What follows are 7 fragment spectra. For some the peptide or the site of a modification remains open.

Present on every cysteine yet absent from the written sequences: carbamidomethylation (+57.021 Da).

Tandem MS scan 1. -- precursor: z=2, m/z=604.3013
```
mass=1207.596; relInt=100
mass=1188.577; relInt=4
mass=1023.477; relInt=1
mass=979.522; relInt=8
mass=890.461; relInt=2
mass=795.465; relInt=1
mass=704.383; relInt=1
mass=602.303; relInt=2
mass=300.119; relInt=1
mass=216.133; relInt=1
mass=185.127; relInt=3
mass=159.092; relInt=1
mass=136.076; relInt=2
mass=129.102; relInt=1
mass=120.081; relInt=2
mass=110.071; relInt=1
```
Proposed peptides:
1. ALETYGVDPSR 0.60
2. other 0.40
Matched peaks:
```
mass=1207.596; relInt=100; label=precursor
mass=1188.577; relInt=4; label=unassigned
mass=1023.477; relInt=1; label=y9
mass=979.522; relInt=8; label=unassigned
mass=890.461; relInt=2; label=unassigned
mass=795.465; relInt=1; label=unassigned
mass=704.383; relInt=1; label=unassigned
mass=602.303; relInt=2; label=unassigned
mass=300.119; relInt=1; label=unassigned
mass=216.133; relInt=1; label=unassigned
mass=185.127; relInt=3; label=b2
mass=159.092; relInt=1; label=unassigned
mass=136.076; relInt=2; label=immonium Y
mass=129.102; relInt=1; label=unassigned
mass=120.081; relInt=2; label=unassigned
mass=110.071; relInt=1; label=unassigned
```

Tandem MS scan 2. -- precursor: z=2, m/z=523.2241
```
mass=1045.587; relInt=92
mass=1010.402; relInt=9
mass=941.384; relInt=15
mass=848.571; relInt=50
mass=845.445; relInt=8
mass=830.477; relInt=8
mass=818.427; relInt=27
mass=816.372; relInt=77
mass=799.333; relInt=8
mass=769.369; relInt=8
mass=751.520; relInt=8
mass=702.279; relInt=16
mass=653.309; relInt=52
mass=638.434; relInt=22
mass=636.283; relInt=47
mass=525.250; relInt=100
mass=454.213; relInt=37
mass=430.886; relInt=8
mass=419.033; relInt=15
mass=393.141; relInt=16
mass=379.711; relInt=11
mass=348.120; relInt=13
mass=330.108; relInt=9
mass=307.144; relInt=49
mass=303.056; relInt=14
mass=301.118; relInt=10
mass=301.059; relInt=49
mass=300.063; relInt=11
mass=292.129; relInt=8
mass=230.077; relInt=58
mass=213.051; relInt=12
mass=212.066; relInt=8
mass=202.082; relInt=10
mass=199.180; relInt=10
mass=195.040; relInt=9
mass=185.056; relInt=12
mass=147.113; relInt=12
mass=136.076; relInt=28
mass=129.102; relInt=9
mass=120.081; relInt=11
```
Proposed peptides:
1. DNYQAFCK 0.99
Molecular formula: C45H64N12O15S; Explained intensity: 55%; Bond coverage: 6 of 7; Source protein: Desmoplakin (DSP, P15924); Order not shown by the fragments: D1-N2
Matched peaks:
```
mass=1045.587; relInt=92; label=unassigned
mass=1010.402; relInt=9; label=unassigned
mass=941.384; relInt=15; label=unassigned
mass=848.571; relInt=50; label=unassigned
mass=845.445; relInt=8; label=unassigned
mass=830.477; relInt=8; label=unassigned
mass=818.427; relInt=27; label=unassigned
mass=816.372; relInt=77; label=y6
mass=799.333; relInt=8; label=unassigned
mass=769.369; relInt=8; label=unassigned
mass=751.520; relInt=8; label=unassigned
mass=702.279; relInt=16; label=unassigned
mass=653.309; relInt=52; label=y5
mass=638.434; relInt=22; label=unassigned
mass=636.283; relInt=47; label=y5-NH3
mass=525.250; relInt=100; label=y4
mass=454.213; relInt=37; label=y3
mass=430.886; relInt=8; label=unassigned
mass=419.033; relInt=15; label=unassigned
mass=393.141; relInt=16; label=b3
mass=379.711; relInt=11; label=unassigned
mass=348.120; relInt=13; label=unassigned
mass=330.108; relInt=9; label=unassigned
mass=307.144; relInt=49; label=y2
mass=303.056; relInt=14; label=unassigned
mass=301.118; relInt=10; label=unassigned
mass=301.059; relInt=49; label=unassigned
mass=300.063; relInt=11; label=unassigned
mass=292.129; relInt=8; label=internal YQ
mass=230.077; relInt=58; label=b2
mass=213.051; relInt=12; label=b2-NH3
mass=212.066; relInt=8; label=b2-H2O
mass=202.082; relInt=10; label=a2
mass=199.180; relInt=10; label=unassigned
mass=195.040; relInt=9; label=unassigned
mass=185.056; relInt=12; label=unassigned
mass=147.113; relInt=12; label=y1
mass=136.076; relInt=28; label=immonium Y
mass=129.102; relInt=9; label=y1-H2O
mass=120.081; relInt=11; label=immonium F
```

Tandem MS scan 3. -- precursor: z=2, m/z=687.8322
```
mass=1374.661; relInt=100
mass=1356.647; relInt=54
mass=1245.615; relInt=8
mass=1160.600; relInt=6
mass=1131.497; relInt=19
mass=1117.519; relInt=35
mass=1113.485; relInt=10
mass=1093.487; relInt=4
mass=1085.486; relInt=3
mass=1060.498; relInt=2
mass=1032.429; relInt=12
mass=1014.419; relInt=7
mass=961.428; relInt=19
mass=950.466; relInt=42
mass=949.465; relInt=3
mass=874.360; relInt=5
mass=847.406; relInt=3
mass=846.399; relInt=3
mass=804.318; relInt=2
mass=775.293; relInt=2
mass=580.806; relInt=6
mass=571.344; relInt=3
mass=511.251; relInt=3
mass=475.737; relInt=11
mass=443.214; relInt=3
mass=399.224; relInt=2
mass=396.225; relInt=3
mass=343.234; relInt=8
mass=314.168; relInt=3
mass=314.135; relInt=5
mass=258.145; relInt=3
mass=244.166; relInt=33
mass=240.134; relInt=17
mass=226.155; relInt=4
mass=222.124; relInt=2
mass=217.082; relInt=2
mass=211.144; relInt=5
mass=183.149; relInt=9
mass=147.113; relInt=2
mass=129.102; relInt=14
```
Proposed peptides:
1. EKGVDCDIDVPK 0.99
Molecular formula: C57H95N15O22S; Explained intensity: 65%; Bond coverage: 9 of 11; Source protein: Tyrosine-protein phosphatase non-receptor type 11 (PTPN11, Q06124); Order not shown by the fragments: C6-D7, I8-D9
Matched peaks:
```
mass=1374.661; relInt=100; label=precursor
mass=1356.647; relInt=54; label=unassigned
mass=1245.615; relInt=8; label=y11
mass=1160.600; relInt=6; label=unassigned
mass=1131.497; relInt=19; label=b10
mass=1117.519; relInt=35; label=y10
mass=1113.485; relInt=10; label=b10-H2O
mass=1093.487; relInt=4; label=unassigned
mass=1085.486; relInt=3; label=unassigned
mass=1060.498; relInt=2; label=y9
mass=1032.429; relInt=12; label=b9
mass=1014.419; relInt=7; label=b9-H2O
mass=961.428; relInt=19; label=y8
mass=950.466; relInt=42; label=unassigned
mass=949.465; relInt=3; label=unassigned
mass=874.360; relInt=5; label=unassigned
mass=847.406; relInt=3; label=unassigned
mass=846.399; relInt=3; label=y7
mass=804.318; relInt=2; label=b7
mass=775.293; relInt=2; label=unassigned
mass=580.806; relInt=6; label=unassigned
mass=571.344; relInt=3; label=y5
mass=511.251; relInt=3; label=b5-H2O
mass=475.737; relInt=11; label=unassigned
mass=443.214; relInt=3; label=internal DIDV
mass=399.224; relInt=2; label=unassigned
mass=396.225; relInt=3; label=b4-H2O
mass=343.234; relInt=8; label=y3
mass=314.168; relInt=3; label=unassigned
mass=314.135; relInt=5; label=unassigned
mass=258.145; relInt=3; label=b2
mass=244.166; relInt=33; label=y2
mass=240.134; relInt=17; label=b2-H2O
mass=226.155; relInt=4; label=y2-H2O
mass=222.124; relInt=2; label=unassigned
mass=217.082; relInt=2; label=unassigned
mass=211.144; relInt=5; label=unassigned
mass=183.149; relInt=9; label=unassigned
mass=147.113; relInt=2; label=y1
mass=129.102; relInt=14; label=y1-H2O
```

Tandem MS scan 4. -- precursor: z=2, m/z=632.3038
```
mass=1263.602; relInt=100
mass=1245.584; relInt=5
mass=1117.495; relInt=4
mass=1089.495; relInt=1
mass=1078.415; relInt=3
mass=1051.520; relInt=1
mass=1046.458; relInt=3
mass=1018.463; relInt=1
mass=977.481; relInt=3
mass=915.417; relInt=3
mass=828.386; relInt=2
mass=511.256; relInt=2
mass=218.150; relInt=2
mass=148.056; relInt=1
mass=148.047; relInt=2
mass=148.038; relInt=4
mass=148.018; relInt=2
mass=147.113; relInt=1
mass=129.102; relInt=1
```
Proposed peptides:
1. LRDAENESMAK 0.90
Molecular formula: C50H86N16O20S; Explained intensity: 85%; Bond coverage: 4 of 10; Source protein: Formin-like protein 1 (FMNL1, O95466); Order not shown by the fragments: L1-E7
Matched peaks:
```
mass=1263.602; relInt=100; label=precursor
mass=1245.584; relInt=5; label=unassigned
mass=1117.495; relInt=4; label=b10
mass=1089.495; relInt=1; label=a10
mass=1078.415; relInt=3; label=unassigned
mass=1051.520; relInt=1; label=unassigned
mass=1046.458; relInt=3; label=b9
mass=1018.463; relInt=1; label=a9
mass=977.481; relInt=3; label=unassigned
mass=915.417; relInt=3; label=b8
mass=828.386; relInt=2; label=b7
mass=511.256; relInt=2; label=unassigned
mass=218.150; relInt=2; label=y2
mass=148.056; relInt=1; label=unassigned
mass=148.047; relInt=2; label=unassigned
mass=148.038; relInt=4; label=unassigned
mass=148.018; relInt=2; label=unassigned
mass=147.113; relInt=1; label=y1
mass=129.102; relInt=1; label=y1-H2O
```

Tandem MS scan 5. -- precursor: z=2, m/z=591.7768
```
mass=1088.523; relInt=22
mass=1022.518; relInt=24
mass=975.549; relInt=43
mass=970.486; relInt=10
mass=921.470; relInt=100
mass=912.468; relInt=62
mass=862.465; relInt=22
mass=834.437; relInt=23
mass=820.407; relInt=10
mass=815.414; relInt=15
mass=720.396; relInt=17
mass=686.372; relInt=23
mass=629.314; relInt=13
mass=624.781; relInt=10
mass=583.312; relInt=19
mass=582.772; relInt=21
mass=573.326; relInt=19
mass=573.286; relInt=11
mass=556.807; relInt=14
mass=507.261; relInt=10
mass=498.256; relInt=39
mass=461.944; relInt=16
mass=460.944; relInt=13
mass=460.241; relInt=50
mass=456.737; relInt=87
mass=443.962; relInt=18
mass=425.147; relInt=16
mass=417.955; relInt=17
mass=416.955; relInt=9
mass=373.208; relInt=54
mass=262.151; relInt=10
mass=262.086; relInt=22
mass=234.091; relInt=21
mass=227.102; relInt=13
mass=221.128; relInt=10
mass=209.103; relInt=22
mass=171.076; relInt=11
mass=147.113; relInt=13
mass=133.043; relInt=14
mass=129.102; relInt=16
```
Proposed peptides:
1. CTSNFLSPEK 0.99
Molecular formula: C50H79N13O18S; Explained intensity: 41%; Bond coverage: 8 of 9; Source protein: Sortilin (SORT1, Q99523); Order not shown by the fragments: P8-E9
Matched peaks:
```
mass=1088.523; relInt=22; label=unassigned
mass=1022.518; relInt=24; label=y9
mass=975.549; relInt=43; label=unassigned
mass=970.486; relInt=10; label=unassigned
mass=921.470; relInt=100; label=y8
mass=912.468; relInt=62; label=unassigned
mass=862.465; relInt=22; label=unassigned
mass=834.437; relInt=23; label=y7
mass=820.407; relInt=10; label=unassigned
mass=815.414; relInt=15; label=unassigned
mass=720.396; relInt=17; label=y6
mass=686.372; relInt=23; label=unassigned
mass=629.314; relInt=13; label=unassigned
mass=624.781; relInt=10; label=unassigned
mass=583.312; relInt=19; label=unassigned
mass=582.772; relInt=21; label=precursor-H2O++
mass=573.326; relInt=19; label=y5
mass=573.286; relInt=11; label=unassigned
mass=556.807; relInt=14; label=unassigned
mass=507.261; relInt=10; label=unassigned
mass=498.256; relInt=39; label=unassigned
mass=461.944; relInt=16; label=unassigned
mass=460.944; relInt=13; label=unassigned
mass=460.241; relInt=50; label=y4
mass=456.737; relInt=87; label=unassigned
mass=443.962; relInt=18; label=unassigned
mass=425.147; relInt=16; label=unassigned
mass=417.955; relInt=17; label=unassigned
mass=416.955; relInt=9; label=unassigned
mass=373.208; relInt=54; label=y3
mass=262.151; relInt=10; label=unassigned
mass=262.086; relInt=22; label=b2
mass=234.091; relInt=21; label=a2
mass=227.102; relInt=13; label=unassigned
mass=221.128; relInt=10; label=unassigned
mass=209.103; relInt=22; label=unassigned
mass=171.076; relInt=11; label=unassigned
mass=147.113; relInt=13; label=y1
mass=133.043; relInt=14; label=a1
mass=129.102; relInt=16; label=y1-H2O
```

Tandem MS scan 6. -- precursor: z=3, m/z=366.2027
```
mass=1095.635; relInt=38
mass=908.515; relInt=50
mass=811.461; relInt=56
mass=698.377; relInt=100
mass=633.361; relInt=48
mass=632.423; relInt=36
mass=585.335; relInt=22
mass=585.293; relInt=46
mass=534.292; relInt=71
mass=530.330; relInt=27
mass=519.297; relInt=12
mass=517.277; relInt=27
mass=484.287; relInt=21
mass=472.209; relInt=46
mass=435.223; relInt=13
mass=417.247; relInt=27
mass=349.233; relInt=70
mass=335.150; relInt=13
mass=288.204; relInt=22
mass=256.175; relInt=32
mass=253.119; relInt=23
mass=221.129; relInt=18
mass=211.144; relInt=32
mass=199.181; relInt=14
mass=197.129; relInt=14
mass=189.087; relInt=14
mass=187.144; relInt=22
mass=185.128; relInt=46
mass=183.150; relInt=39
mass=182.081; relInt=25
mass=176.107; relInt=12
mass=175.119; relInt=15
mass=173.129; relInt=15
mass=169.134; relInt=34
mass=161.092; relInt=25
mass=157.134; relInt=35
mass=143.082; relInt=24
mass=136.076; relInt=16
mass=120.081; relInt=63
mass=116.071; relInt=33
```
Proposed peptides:
1. STPLLIHCR 0.99
Molecular formula: C47H81N15O13S; Explained intensity: 28%; Bond coverage: 7 of 8; Source protein: Receptor-type tyrosine-protein phosphatase C (PTPRC, P08575); Order not shown by the fragments: S1-T2
Matched peaks:
```
mass=1095.635; relInt=38; label=unassigned
mass=908.515; relInt=50; label=y7
mass=811.461; relInt=56; label=y6
mass=698.377; relInt=100; label=y5
mass=633.361; relInt=48; label=unassigned
mass=632.423; relInt=36; label=unassigned
mass=585.335; relInt=22; label=unassigned
mass=585.293; relInt=46; label=y4
mass=534.292; relInt=71; label=unassigned
mass=530.330; relInt=27; label=unassigned
mass=519.297; relInt=12; label=unassigned
mass=517.277; relInt=27; label=unassigned
mass=484.287; relInt=21; label=unassigned
mass=472.209; relInt=46; label=y3
mass=435.223; relInt=13; label=unassigned
mass=417.247; relInt=27; label=unassigned
mass=349.233; relInt=70; label=unassigned
mass=335.150; relInt=13; label=y2
mass=288.204; relInt=22; label=unassigned
mass=256.175; relInt=32; label=unassigned
mass=253.119; relInt=23; label=unassigned
mass=221.129; relInt=18; label=unassigned
mass=211.144; relInt=32; label=unassigned
mass=199.181; relInt=14; label=unassigned
mass=197.129; relInt=14; label=unassigned
mass=189.087; relInt=14; label=b2
mass=187.144; relInt=22; label=unassigned
mass=185.128; relInt=46; label=unassigned
mass=183.150; relInt=39; label=unassigned
mass=182.081; relInt=25; label=unassigned
mass=176.107; relInt=12; label=unassigned
mass=175.119; relInt=15; label=y1
mass=173.129; relInt=15; label=unassigned
mass=169.134; relInt=34; label=unassigned
mass=161.092; relInt=25; label=a2
mass=157.134; relInt=35; label=unassigned
mass=143.082; relInt=24; label=unassigned
mass=136.076; relInt=16; label=unassigned
mass=120.081; relInt=63; label=unassigned
mass=116.071; relInt=33; label=unassigned
```

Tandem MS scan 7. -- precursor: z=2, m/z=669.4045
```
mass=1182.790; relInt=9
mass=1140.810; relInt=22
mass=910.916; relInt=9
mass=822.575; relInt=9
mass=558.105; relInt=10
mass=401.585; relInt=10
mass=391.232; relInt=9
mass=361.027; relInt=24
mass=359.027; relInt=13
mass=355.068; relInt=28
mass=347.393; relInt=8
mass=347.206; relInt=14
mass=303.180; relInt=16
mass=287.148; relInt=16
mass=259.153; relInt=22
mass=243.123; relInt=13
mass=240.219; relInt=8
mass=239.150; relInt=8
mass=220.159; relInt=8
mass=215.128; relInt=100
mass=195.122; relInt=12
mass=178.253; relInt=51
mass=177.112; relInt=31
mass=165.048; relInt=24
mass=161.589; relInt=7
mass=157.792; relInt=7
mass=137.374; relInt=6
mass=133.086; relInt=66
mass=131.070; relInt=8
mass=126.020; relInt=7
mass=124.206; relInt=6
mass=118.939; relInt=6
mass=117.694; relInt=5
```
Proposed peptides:
1. LEKRLGGLAPQR 0.60
2. other 0.40
Matched peaks:
```
mass=1182.790; relInt=9; label=unassigned
mass=1140.810; relInt=22; label=unassigned
mass=910.916; relInt=9; label=unassigned
mass=822.575; relInt=9; label=unassigned
mass=558.105; relInt=10; label=unassigned
mass=401.585; relInt=10; label=unassigned
mass=391.232; relInt=9; label=unassigned
mass=361.027; relInt=24; label=unassigned
mass=359.027; relInt=13; label=unassigned
mass=355.068; relInt=28; label=unassigned
mass=347.393; relInt=8; label=unassigned
mass=347.206; relInt=14; label=unassigned
mass=303.180; relInt=16; label=y2
mass=287.148; relInt=16; label=unassigned
mass=259.153; relInt=22; label=unassigned
mass=243.123; relInt=13; label=unassigned
mass=240.219; relInt=8; label=unassigned
mass=239.150; relInt=8; label=unassigned
mass=220.159; relInt=8; label=unassigned
mass=215.128; relInt=100; label=unassigned
mass=195.122; relInt=12; label=unassigned
mass=178.253; relInt=51; label=unassigned
mass=177.112; relInt=31; label=unassigned
mass=165.048; relInt=24; label=unassigned
mass=161.589; relInt=7; label=unassigned
mass=157.792; relInt=7; label=unassigned
mass=137.374; relInt=6; label=unassigned
mass=133.086; relInt=66; label=unassigned
mass=131.070; relInt=8; label=unassigned
mass=126.020; relInt=7; label=unassigned
mass=124.206; relInt=6; label=unassigned
mass=118.939; relInt=6; label=unassigned
mass=117.694; relInt=5; label=unassigned
```

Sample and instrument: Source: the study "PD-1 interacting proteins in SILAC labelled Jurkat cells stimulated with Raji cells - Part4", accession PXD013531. The sample under study is from Homo sapiens. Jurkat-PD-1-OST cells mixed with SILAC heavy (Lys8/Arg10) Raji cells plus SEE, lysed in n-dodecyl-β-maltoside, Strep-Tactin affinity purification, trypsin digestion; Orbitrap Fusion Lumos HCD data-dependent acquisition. Digestion of the proteins employed trypsin. Measured on Orbitrap Fusion Lumos. Multiply charged fragments may be listed at their singly charged m/z, since the data were charge-deconvoluted.